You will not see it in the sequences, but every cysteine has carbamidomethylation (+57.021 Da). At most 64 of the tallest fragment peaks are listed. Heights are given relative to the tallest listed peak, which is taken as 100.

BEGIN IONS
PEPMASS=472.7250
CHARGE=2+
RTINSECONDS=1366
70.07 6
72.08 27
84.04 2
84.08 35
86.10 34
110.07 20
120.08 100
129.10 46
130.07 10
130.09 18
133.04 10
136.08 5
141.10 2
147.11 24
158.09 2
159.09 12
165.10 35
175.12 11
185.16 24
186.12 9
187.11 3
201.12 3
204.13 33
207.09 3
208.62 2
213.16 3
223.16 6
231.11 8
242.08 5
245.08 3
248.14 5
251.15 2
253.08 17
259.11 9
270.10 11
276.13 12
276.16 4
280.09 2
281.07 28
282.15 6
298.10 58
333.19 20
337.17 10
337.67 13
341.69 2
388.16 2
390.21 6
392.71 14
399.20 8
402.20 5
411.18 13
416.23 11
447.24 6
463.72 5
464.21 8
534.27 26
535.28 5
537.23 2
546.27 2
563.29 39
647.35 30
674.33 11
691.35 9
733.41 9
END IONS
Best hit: CHISGWGK - 99%
PTMs: only the fixed ones; Calculated monoisotopic mass: 943.4334 Da; Precursor mass error: +2.1 ppm; Matched intensity: 47%; Cleavages seen: 7 of 7; Measured neutral mass: 943.435 Da; Stretches of unproven order: none
Ion assignments:
84.08  immonium K-NH3
86.10  immonium L/I
110.07  immonium H
129.10  y1-H2O
130.09  y1-NH3
133.04  a1
147.11  y1
159.09  immonium W
186.12  y2-H2O
187.11  y2-NH3
204.13  y2
270.10  a2
280.09  b2-H2O
298.10  b2
388.16  internal-SGWG
390.21  y3
392.71  y7²⁺
411.18  b3
447.24  y4
463.72  prec-H2O²⁺
464.21  prec-NH3²⁺
534.27  y5
537.23  b5-H2O
647.35  y6

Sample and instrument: Material from Dreissena polymorpha was analysed. The sample was digested using trypsin. Data were collected on Q Exactive HF.